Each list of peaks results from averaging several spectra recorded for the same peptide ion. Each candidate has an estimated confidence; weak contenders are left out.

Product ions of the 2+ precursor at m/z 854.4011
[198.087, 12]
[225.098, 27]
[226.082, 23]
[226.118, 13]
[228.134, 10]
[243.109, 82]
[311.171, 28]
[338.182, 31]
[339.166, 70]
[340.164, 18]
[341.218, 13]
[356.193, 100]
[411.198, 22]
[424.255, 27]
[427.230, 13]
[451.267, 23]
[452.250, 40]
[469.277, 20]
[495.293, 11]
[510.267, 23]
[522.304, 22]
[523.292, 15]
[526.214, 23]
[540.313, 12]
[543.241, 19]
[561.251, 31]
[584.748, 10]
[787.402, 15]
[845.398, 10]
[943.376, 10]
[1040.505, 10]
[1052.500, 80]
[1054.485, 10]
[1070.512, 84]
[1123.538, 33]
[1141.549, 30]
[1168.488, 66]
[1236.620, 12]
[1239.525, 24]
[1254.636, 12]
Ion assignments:
225.10: b2-H2O
226.08: b2-NH3
226.12: int PQ
228.13: int NL
243.11: b2
338.18: b3-H2O
339.17: b3-NH3
340.16: int PQN
341.22: int NLL
356.19: b3
411.20: int APQN
451.27: b4-H2O
452.25: b4-NH3
469.28: b4
510.27: int PQNAV
522.30: b5-H2O
523.29: b5-NH3
540.31: b5
561.25: y5-H3PO4
584.75: y10^2
845.40: parent-H2O^2
943.38: y8
1070.51: y10-H3PO4
1141.55: y11-H3PO4
1168.49: y10
1239.53: y11
1254.64: y12-H3PO4
First choice: QNLLAPQNAVSS[Phospho]EEK
Posterior probability: 50%
Alternative assignments: QNLLAPQNAVS[Phospho]SEEK, probability 40%
These differ only in where the modification sits.
Source protein: Osteopontin (Spp1, P10923) | Location: 51-65 | Taxon: Mus musculus

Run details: The sample derives from Mus musculus. Fragmentation mode: HCD.